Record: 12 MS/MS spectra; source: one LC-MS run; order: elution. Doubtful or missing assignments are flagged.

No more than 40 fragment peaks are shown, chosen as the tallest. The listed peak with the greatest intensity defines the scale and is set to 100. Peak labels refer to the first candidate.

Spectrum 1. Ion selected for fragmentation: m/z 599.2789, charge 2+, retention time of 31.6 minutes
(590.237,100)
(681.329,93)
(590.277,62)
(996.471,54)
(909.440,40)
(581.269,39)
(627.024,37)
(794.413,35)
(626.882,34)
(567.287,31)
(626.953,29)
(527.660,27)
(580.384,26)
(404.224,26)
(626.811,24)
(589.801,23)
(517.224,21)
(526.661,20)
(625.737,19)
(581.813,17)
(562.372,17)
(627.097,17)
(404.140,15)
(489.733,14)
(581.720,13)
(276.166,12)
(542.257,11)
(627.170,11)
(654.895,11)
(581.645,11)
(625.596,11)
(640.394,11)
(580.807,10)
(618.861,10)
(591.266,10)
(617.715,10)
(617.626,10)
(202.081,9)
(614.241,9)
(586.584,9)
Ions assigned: 681.329 y5; 590.277 p-H2O^2; 996.471 y8; 909.440 y7; 794.413 y6; 567.287 y4; 404.224 y3; 517.224 b5; 404.140 b4; 489.733 y8-H2O^2; 276.166 y2; 542.257 y9^2; 202.081 b2; 614.241 b6-NH3
Peptide: NSSDINYQTR
Reliability: 99%
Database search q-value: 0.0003
Measured neutral mass: 1196.543 Da

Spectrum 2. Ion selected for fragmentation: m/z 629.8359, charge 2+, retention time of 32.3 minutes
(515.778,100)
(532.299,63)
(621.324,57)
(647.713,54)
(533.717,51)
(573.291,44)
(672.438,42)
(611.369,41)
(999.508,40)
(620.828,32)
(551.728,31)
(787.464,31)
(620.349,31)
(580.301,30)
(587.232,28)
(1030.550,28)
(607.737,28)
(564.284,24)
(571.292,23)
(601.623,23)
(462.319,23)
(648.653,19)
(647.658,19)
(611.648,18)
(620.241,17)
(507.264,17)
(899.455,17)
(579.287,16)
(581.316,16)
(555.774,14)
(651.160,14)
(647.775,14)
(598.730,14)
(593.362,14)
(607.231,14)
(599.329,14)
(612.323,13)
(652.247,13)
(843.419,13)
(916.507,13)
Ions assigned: 515.778 y9^2; 621.324 p-NH3^2; 672.438 y6; 999.508 b9; 620.828 p-H2O^2; 787.464 y7; 580.301 y10^2; 587.232 b5; 1030.550 y9; 564.284 b10^2; 571.292 y10-H2O^2; 507.264 y9-NH3^2; 555.774 b10-NH3^2; 843.419 b7; 916.507 y8
Peptide: VENEDKKGVQL
Reliability: 99%
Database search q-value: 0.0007
Measured neutral mass: 1257.657 Da

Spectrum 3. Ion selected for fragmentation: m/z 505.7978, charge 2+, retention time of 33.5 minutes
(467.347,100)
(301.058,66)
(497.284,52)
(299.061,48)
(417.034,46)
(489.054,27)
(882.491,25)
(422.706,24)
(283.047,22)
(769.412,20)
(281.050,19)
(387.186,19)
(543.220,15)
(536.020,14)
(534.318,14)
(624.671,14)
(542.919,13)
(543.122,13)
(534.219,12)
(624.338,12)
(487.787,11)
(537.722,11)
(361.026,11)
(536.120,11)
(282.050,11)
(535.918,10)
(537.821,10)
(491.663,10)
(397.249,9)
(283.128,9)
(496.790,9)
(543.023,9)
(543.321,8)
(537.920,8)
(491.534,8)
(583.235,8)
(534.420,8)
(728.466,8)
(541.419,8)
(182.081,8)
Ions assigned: 497.284 p-NH3^2; 882.491 y8; 769.412 y7; 283.128 y2; 496.790 p-H2O^2; 728.466 b7; 182.081 y1
Peptide: KIKTIGSTY
Reliability: 99%
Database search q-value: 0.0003
Measured neutral mass: 1009.581 Da

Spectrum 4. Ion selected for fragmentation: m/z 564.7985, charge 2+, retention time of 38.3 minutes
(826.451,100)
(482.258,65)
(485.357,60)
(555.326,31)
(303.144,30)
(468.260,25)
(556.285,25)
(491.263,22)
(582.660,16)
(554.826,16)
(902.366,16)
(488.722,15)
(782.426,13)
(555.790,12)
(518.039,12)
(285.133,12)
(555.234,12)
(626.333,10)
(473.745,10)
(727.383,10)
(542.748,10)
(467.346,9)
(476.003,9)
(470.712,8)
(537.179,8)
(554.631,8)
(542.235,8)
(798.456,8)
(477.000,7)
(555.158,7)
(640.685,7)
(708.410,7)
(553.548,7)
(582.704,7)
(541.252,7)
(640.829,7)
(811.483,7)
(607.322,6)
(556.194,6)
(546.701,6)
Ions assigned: 826.451 b7; 482.258 b8^2; 303.144 y2; 556.285 p-NH3^2; 555.790 p-H2O^2; 285.133 y2-H2O; 626.333 b5; 473.745 b8-NH3^2; 727.383 b6; 798.456 a7
Peptide: NQRVQTVHF
Reliability: 99%
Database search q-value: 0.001
Measured neutral mass: 1127.582 Da

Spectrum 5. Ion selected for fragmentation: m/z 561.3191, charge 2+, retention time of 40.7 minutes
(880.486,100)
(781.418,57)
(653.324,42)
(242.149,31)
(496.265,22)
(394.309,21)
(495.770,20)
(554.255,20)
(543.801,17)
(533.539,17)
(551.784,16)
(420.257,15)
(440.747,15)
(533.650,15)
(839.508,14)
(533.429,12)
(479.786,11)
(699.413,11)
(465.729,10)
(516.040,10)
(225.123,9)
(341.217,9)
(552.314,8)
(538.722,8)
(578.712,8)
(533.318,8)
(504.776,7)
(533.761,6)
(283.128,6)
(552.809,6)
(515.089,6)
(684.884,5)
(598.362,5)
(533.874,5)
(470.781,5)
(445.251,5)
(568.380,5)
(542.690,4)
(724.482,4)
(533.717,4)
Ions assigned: 880.486 y7; 781.418 y6; 653.324 y5; 242.149 b2; 496.265 y8-NH3^2; 495.770 y8-H2O^2; 554.255 y4; 420.257 b7^2; 440.747 y7^2; 839.508 b7; 225.123 b2-NH3; 341.217 b3; 552.314 p-H2O^2; 504.776 y8^2; 283.128 y2; 552.809 p-NH3^2; 470.781 b8^2; 568.380 b5; 724.482 b6
Peptide: IQVKVRDTY
Reliability: 99%
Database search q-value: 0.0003
Measured neutral mass: 1120.624 Da

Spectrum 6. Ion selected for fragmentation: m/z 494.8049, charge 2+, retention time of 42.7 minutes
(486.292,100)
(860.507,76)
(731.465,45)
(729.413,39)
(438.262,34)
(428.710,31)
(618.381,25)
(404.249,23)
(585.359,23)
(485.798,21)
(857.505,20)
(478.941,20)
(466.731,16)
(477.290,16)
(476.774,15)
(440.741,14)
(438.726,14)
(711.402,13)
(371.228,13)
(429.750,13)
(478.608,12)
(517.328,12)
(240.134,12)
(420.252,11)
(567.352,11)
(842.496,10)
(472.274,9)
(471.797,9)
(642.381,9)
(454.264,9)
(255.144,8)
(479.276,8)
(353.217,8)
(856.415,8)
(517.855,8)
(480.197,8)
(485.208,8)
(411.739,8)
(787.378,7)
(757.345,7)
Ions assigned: 486.292 p-NH3^2; 860.507 y8; 731.465 y7; 729.413 b7; 618.381 y6; 404.249 y4; 585.359 b5; 485.798 p-H2O^2; 857.505 b8; 711.402 b7-H2O; 371.228 b3; 517.328 y5; 240.134 b2-H2O; 420.252 b8-H2O^2; 567.352 b5-H2O; 842.496 y8-H2O; 472.274 b4; 642.381 b6; 454.264 b4-H2O; 353.217 b3-H2O
Peptide: KELTIGSKL
Reliability: 99%
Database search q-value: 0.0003
Measured neutral mass: 987.595 Da

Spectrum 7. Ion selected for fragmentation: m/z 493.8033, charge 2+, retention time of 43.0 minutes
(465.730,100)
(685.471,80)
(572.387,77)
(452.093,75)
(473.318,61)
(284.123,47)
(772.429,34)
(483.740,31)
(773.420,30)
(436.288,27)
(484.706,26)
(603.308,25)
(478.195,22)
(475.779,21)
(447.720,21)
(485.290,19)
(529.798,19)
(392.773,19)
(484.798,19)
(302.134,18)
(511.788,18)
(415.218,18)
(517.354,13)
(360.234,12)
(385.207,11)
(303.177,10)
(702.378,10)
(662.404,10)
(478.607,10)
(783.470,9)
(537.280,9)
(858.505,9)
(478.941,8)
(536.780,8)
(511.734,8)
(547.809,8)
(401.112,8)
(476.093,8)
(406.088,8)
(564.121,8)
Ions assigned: 685.471 y6; 572.387 y5; 473.318 y4; 284.123 b3-H2O; 436.288 y8^2; 485.290 p-NH3^2; 392.773 y7^2; 484.798 p-H2O^2; 302.134 b3; 415.218 b4
Peptide: DSVLVVKAR
Reliability: 99%
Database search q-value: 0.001
Measured neutral mass: 985.592 Da

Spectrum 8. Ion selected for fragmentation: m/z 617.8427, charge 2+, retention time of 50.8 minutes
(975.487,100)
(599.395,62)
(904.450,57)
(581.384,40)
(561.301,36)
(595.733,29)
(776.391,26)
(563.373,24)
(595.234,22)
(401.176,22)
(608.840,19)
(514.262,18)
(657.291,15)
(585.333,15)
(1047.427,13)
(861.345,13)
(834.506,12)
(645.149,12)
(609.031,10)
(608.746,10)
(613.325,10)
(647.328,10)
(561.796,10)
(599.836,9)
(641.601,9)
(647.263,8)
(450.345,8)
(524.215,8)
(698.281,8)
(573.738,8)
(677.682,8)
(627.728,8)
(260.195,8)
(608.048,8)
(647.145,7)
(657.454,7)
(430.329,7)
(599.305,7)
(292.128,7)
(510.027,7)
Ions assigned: 975.487 b8; 904.450 b7; 776.391 b6; 401.176 b3; 608.840 p-H2O^2; 514.262 b4; 585.333 a5; 834.506 y7; 613.325 b5; 260.195 y2
Peptide: REDLVYQAKL
Reliability: 99%
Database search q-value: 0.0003
Measured neutral mass: 1233.671 Da

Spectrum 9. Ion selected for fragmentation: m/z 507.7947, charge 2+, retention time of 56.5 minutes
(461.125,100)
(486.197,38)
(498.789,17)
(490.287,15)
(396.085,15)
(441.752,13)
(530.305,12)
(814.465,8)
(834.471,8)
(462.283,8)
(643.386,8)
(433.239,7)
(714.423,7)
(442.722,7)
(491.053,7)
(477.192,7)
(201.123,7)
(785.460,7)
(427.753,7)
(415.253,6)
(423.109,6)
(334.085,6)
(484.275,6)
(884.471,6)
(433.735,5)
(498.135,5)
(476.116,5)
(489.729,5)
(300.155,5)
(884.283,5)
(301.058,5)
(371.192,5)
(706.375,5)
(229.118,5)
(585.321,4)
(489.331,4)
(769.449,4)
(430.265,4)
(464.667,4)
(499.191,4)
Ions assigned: 498.789 p-H2O^2; 814.465 y7; 433.239 b8-H2O^2; 201.123 b2; 884.471 y8-NH3; 433.735 b8-NH3^2; 229.118 y2-NH3; 585.321 y5; 769.449 b7; 430.265 b4
Peptide: LSKTPELNL
Reliability: 80%
Other contenders: something else (prob. 20%)
Measured neutral mass: 1013.575 Da

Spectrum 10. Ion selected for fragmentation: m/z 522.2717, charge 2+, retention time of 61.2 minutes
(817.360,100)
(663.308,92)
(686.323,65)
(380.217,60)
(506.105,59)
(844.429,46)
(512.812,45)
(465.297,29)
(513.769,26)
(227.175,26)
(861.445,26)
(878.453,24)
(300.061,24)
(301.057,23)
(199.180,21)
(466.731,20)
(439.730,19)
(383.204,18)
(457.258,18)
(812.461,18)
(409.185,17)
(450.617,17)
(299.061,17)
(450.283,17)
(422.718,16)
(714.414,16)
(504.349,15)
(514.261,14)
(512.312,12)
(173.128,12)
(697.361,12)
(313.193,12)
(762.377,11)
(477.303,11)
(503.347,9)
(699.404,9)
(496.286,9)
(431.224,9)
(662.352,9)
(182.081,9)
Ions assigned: 817.360 y7; 686.323 y6; 227.175 b2; 878.453 b8; 199.180 a2; 439.730 b8^2; 409.185 y7^2
Peptide: LLMPHSAQF
Reliability: 90%
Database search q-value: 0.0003
Measured neutral mass: 1042.529 Da
Likely co-fragmented peptide: SQYQGVVVY [z=2] - 182.081 y1; 380.217 y3; 663.308 b6; 762.377 b7; 861.445 b8

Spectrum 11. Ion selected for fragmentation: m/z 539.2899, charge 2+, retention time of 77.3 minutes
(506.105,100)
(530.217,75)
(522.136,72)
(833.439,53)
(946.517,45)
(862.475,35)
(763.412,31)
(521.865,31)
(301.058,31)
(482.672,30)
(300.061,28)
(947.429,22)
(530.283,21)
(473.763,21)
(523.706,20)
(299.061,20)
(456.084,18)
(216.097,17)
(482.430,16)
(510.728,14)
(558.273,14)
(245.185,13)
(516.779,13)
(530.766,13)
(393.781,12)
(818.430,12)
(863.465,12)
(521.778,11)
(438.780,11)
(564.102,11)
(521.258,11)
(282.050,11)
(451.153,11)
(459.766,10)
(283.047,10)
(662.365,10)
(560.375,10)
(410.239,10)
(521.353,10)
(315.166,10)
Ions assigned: 862.475 y7; 763.412 y6; 530.283 p-H2O^2; 216.097 b2; 662.365 y5; 315.166 b3
Peptide: SQVTFLHVF
Reliability: 90%
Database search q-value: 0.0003
Measured neutral mass: 1076.565 Da

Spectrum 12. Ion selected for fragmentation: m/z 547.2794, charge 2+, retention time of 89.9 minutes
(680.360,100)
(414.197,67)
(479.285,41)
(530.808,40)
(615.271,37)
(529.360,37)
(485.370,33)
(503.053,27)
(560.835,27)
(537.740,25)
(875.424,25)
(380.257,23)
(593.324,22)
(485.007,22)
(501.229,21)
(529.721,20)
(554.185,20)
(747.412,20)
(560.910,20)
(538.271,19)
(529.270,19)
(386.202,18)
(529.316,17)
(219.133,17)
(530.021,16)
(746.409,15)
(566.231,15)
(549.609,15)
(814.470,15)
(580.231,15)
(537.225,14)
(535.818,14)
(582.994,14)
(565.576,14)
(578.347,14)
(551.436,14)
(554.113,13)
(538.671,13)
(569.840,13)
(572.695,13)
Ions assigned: 680.360 y6; 414.197 b4; 479.285 y4; 615.271 b6; 875.424 b8; 593.324 y5; 501.229 b5; 538.271 p-H2O^2; 386.202 a4; 219.133 y2
Peptide: GENISNFLSL
Reliability: 90%
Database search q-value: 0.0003
Measured neutral mass: 1092.544 Da

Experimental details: The sample was sourced from Homo sapiens. Sample conditions: material: tumor tissue; clinical group: clear cell renal cell carcinoma; extract: HLA class I peptides (W6/32 immunoprecipitation). The peptides were not produced by a protease digestion step. Setup: LTQ Orbitrap, CID.